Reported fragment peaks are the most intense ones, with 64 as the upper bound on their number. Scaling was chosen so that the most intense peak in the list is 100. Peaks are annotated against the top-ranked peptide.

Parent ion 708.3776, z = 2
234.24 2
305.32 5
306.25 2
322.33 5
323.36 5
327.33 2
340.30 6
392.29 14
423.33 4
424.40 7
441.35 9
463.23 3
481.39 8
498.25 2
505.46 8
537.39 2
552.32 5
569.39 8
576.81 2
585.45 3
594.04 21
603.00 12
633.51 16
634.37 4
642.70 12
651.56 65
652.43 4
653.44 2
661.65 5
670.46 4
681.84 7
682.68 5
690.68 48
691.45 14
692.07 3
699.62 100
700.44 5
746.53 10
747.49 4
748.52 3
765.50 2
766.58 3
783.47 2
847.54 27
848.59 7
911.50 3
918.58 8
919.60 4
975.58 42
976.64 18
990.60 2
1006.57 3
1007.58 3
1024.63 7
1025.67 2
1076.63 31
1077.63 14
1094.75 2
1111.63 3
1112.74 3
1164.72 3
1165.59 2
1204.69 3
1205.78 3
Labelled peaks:
y2 234.24
y3 305.32
y4 392.29
y5 505.46
y6 633.51
y7 746.53
y8 847.54
y9 918.58
y10 975.58
y11 1076.63
y12 1204.69
y12++ 603.00
y13++ 651.56
b3 340.30
b4 441.35
b5 498.25
b6 569.39
b7 670.46
b8 783.47
b9 911.50
b10 1024.63
b11 1111.63
y12-H2O++ 594.04
y13-H2O++ 642.70
b3-H2O 322.33
b4-H2O 423.33
b5-NH3 481.39
b6-NH3 552.32
b8-H2O 765.50
b10-H2O 1006.57
b10-NH3 1007.58
b12-H2O 1164.72
p-H2O++ 699.62
y6 isotope 634.37
y7 isotope 747.49
y8 isotope 848.59
y9 isotope 919.60
y10 isotope 976.64
b10 isotope 1025.67
y11 isotope 1077.63
y12 isotope 1205.78
Candidate sequences:
  NPQTGATIQISASK | very high, 99%
PTMs: none | Chemical formula: C59H102N18O22 | Calculated monoisotopic mass: 1414.7416 Da | Mass error: -0.7 ppm | Backbone bonds with an ion: 12 of 13

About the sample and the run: Species in the dataset: Bathymodiolus thermophilus and Bathymodiolus azoricus. Experimental condition: material: gill tissue. Digestion: trypsin. Expect fragment mass errors of up to 0.5 m/z.